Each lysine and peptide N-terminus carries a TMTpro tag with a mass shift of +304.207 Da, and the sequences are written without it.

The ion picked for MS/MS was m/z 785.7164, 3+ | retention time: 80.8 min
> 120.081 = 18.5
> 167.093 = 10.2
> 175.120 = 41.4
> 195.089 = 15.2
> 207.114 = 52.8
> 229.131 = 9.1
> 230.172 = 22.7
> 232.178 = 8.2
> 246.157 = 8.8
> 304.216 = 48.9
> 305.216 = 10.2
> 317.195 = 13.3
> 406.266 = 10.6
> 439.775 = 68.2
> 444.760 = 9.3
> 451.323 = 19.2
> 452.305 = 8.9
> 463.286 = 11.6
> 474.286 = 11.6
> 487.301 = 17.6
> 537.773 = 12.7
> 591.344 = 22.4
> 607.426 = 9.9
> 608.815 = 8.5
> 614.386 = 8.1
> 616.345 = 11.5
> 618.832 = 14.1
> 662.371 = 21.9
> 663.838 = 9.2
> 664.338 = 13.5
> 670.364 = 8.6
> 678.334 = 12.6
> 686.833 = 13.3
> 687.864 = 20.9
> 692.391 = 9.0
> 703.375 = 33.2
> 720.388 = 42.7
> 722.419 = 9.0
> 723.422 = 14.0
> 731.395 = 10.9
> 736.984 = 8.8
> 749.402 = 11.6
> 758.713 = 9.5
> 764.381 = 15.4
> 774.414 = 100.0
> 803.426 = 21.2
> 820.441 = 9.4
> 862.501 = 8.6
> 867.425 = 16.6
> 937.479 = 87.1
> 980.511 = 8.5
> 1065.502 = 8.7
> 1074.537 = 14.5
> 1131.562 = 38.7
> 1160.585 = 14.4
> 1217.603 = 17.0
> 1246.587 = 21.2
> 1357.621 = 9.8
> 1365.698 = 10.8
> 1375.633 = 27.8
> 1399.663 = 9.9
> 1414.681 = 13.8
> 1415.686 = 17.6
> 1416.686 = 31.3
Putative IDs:
#1 TGQEM(+15.99)IEDGHYASEAVAAR [99%]
Precursor error: +6.0 ppm | Intensity explained: 54% | Bonds covered: 17 of 18 | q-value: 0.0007 | Protein: Spectrin alpha chain, erythrocytic 1 (Spta1, P08032) | Residues: 641-659 | Protein's organism: Mus musculus | Neutral mass: 2354.127 Da | Residues whose order the peaks leave open: A15-V16
What each peak is: 774.414 (y8), 937.479 (y9), 720.388 (b4), 175.120 (y1), 1131.562 (y11), 703.375 (y7), 1375.633 (y13), 591.344 (b3), 803.426 (b5-CH4SO), 1246.587 (y12), 487.301 (y5), 1217.603 (b9-CH4SO), 867.425 (b5), 764.381 (p-CH4SO(3+)), 195.089 (internal GH), 1074.537 (y10), 1160.585 (b8-CH4SO), 317.195 (y3), 537.773 (y10(2+)), 463.286 (b2), 616.345 (y6), 406.266 (b1), 167.093 (internal GH-CO), 305.216 (tag ion), 1357.621 (y13-H2O), 229.131 (y2-NH3), 692.391 (a4), 246.157 (y2), 980.511 (b6)

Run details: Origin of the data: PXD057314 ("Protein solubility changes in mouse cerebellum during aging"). Species of origin: Mus musculus. The study examines how protein solubility in mouse cerebellum changes with age, profiling soluble and insoluble (insolubilome) tissue fractions. Samples were pooled in one 18-plex TMT set, and each run is one basic pH reverse phase fraction of that pooled mix. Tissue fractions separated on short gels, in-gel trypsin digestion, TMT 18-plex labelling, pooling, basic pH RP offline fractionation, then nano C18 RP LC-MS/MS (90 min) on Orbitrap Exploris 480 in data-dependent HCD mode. Digestion enzyme: trypsin. Spectra were recorded on Orbitrap Exploris 480 using HCD fragmentation.